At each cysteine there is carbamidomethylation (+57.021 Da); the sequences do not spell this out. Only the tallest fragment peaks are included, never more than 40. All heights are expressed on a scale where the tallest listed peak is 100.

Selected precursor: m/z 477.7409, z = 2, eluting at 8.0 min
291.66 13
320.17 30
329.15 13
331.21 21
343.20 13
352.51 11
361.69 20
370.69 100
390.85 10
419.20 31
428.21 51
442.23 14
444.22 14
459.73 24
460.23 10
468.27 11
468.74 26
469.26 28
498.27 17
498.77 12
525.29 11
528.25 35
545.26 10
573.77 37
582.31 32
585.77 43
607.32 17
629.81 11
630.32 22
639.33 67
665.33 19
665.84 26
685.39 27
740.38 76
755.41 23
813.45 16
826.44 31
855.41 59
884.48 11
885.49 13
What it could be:
* VDTGGGHGVR | very strong
Mods: none | Molecular formula: C38H63N15O14 | Share of listed intensity explained: 52% | Order taken from the database: G8-R10
Ions assigned:
  291.66 y6^2
  320.17 y7^2
  331.21 y3
  361.69 y8-H2O^2
  370.69 y8^2
  419.20 y9-H2O^2
  428.21 y9^2
  468.27 y4
  468.74 p-H2O^2
  525.29 y5
  582.31 y6
  639.33 y7
  740.38 y8
  855.41 y9

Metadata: The sample was prepared from Myxococcus xanthus. Cells with biotin 100 µM and cephalexin 35 µg/ml for 4 h; RIPA lysis, streptavidin bead enrichment, on-bead trypsin digest, C18 desalting; nanoLC C18 40 min gradient, Orbitrap Exploris 480, data-dependent acquisition. Sample details: material: cells; treatment: biotin 100 µM and cephalexin 35 µg/ml; time: 4 h; medium: 1% CTT liquid medium; extract: streptavidin enrichment of biotinylated proteins, on-bead tryptic digest. Digestion protease: trypsin. Mass spectrometer: Orbitrap Exploris 480. Fragmentation method: HCD.